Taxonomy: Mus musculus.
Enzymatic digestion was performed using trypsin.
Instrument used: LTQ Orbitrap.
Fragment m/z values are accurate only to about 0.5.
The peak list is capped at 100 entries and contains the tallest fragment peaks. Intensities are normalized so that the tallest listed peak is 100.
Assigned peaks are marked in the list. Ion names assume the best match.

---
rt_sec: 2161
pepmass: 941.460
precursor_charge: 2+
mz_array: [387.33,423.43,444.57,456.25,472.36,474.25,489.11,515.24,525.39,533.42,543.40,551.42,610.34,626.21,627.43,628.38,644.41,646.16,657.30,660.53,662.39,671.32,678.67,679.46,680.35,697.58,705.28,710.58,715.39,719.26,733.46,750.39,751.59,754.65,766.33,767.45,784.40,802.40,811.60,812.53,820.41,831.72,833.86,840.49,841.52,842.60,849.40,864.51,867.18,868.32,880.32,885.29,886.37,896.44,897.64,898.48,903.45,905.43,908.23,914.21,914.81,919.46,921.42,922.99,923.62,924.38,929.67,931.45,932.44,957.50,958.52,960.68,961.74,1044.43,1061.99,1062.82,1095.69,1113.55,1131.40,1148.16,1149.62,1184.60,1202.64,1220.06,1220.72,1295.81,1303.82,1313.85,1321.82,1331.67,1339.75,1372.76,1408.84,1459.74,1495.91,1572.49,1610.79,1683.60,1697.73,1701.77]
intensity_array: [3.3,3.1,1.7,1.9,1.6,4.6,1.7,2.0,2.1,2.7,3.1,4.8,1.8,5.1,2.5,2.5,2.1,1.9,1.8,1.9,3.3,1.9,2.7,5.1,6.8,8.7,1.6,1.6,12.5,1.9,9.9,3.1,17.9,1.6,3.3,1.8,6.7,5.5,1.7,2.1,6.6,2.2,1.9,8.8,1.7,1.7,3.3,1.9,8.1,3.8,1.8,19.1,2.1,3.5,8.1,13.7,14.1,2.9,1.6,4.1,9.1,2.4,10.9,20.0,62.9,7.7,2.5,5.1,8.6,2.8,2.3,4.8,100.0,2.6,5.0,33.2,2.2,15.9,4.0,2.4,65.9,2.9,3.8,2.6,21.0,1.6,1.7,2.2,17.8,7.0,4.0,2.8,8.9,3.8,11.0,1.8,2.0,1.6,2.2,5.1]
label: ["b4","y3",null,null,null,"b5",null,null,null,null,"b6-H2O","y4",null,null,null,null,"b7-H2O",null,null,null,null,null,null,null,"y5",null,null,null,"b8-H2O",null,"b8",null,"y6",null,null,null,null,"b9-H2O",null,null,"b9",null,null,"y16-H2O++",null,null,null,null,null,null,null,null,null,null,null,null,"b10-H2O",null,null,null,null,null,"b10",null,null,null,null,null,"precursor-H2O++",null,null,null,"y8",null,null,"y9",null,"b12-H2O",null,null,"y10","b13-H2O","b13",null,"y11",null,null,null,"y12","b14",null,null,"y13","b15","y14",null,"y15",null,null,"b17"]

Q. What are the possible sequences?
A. SPSDSSTASTPIAEQIER(+6)
Assignment confidence: 99%

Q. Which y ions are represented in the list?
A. y3, y4, y5, y6, y8, y9, y10, y11, y12, y13, y14 and y15.

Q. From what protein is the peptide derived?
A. Drebrin (Dbn1, Q9QXS6), residues 385 to 402.

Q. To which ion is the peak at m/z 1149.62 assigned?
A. That's y10 at m/z 1149.62, in other words the last 10 residues (STPIAEQIER), charge 1+.